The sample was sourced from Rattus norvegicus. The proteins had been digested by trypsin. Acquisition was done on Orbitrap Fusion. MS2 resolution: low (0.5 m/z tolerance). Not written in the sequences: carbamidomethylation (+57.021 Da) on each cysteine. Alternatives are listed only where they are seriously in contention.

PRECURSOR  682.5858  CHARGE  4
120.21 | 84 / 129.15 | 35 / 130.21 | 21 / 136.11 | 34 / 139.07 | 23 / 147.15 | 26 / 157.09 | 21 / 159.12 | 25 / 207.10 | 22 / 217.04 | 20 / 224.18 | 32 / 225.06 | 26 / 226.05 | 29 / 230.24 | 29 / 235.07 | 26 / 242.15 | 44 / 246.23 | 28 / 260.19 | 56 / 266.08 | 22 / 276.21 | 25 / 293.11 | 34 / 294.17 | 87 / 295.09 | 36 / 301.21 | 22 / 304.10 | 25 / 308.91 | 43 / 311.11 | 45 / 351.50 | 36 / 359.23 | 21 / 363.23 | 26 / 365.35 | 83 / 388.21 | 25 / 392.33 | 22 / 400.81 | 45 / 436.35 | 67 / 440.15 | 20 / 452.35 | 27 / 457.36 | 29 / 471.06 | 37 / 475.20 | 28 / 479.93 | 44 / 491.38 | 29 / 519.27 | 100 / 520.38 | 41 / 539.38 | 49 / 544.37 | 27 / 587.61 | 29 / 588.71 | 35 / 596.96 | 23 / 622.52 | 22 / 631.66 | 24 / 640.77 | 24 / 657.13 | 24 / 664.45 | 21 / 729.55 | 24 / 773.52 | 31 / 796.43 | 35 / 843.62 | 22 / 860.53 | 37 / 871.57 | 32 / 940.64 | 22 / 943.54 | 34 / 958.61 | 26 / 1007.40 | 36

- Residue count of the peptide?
  26 residues.

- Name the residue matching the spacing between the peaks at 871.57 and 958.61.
  The two peaks differ by 87.04; this matches serine (S), residue mass 87.03.

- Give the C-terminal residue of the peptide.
  The residue is lysine (K).

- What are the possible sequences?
  #1 RHPQPLAASFSSPGSSLFSSFSSAM[Oxidation]K | high

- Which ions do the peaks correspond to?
  120.21 [immonium F] | 129.15 [a(1) or y(1)-H2O] | 147.15 [y(1)] | 260.19 [b(4)(2+)] | 266.08 [a(2)] | 276.21 [b(2)-H2O or y(2)-H2O] | 294.17 [y(2) or b(2)] | 308.91 [b(5)(2+)] | 363.23 [a(3)] | 365.35 [y(3)] | 400.81 [b(7)(2+)] | 436.35 [b(8)(2+)] | 452.35 [y(4)] | 479.93 [b(9)(2+)] | 519.27 [b(4)] | 520.38 [b(4)+i] | 539.38 [y(5)] | 596.96 [b(11)(2+)] | 729.55 [b(6)] | 773.52 [y(7)] | 860.53 [y(8)] | 871.57 [b(8)] | 958.61 [b(9)] | 1007.40 [y(9)]

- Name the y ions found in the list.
  y1, y3, y4, y5, y7, y8 and y9.

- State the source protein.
  Synapsin-3 (Syn3, O70441), residues 43 to 68.